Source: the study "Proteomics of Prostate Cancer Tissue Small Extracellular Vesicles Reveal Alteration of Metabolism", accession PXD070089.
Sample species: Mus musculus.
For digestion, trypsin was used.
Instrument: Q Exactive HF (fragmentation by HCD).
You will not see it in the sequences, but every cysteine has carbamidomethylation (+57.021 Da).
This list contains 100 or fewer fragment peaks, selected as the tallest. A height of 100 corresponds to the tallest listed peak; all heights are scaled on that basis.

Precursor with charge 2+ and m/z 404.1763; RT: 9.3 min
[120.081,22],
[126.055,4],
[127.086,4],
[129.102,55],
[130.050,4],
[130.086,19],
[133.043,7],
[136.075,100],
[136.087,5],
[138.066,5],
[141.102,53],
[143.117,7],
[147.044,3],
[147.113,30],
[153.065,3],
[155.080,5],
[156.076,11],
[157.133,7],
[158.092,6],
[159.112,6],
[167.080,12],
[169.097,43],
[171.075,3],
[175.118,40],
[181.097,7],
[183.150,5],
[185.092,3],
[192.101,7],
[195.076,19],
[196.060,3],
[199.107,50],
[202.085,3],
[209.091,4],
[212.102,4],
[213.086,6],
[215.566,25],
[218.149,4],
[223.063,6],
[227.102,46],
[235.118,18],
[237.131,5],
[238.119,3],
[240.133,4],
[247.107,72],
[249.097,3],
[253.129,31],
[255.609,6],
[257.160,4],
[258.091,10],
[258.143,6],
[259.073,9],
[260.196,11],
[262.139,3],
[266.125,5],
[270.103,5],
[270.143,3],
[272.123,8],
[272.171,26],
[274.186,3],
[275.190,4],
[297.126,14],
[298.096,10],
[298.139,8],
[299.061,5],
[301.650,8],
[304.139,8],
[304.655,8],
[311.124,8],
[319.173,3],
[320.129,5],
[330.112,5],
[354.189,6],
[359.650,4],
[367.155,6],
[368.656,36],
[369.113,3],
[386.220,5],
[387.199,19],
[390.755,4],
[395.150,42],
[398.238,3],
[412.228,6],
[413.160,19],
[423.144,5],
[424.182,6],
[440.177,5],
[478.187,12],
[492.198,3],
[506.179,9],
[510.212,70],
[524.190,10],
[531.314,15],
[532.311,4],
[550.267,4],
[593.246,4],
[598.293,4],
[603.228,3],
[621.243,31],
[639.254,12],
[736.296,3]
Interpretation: APEPCHP (95%)
Molecular formula: C34H50N10O11S
Theoretical neutral mass: 806.3381 Da
Termini: one end was not made by the enzyme
Order not fixed by the main ion series: H6-P7
Explained peaks:
- y_2, 253.129
- y_3, 413.160
- y_4, 510.212
- y_4^2, 255.609
- y_5, 639.254
- y_5^2, 320.129
- y_6^2, 368.656
- b_2, 169.097
- b_3, 298.139
- y_2-H2O, 235.118
- y_3-H2O, 395.150
- y_4-H2O, 492.198
- y_5-H2O, 621.243
- y_5-H2O^2, 311.124
- y_6-H2O^2, 359.650
- a_2, 141.102
- a_3, 270.143
- internal EPCH, 524.190
- immonium C(cam), 133.043